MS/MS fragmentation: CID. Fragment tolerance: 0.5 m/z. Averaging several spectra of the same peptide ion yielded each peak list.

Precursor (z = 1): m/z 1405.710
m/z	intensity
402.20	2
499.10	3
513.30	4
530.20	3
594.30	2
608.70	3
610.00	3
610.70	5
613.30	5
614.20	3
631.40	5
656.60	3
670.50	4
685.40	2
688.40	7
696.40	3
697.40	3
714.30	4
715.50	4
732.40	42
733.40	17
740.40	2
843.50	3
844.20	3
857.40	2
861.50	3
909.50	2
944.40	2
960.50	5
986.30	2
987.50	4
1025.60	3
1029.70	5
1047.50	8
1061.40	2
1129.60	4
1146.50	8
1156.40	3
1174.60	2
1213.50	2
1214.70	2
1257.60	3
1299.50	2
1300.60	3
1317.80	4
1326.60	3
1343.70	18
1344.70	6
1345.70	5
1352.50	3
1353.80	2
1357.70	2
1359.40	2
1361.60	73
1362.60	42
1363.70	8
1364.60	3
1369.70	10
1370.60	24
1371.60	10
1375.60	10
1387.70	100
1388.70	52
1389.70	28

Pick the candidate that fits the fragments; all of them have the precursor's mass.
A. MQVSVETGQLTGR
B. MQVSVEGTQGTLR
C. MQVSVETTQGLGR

Answer: C

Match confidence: near certain, 99%
Fragment assignments: 732.40 is y(7); 733.40 is y(7) iso1; 1047.50 is y(10); 1146.50 is a(11) or y(11); 1387.70 is parent-H2O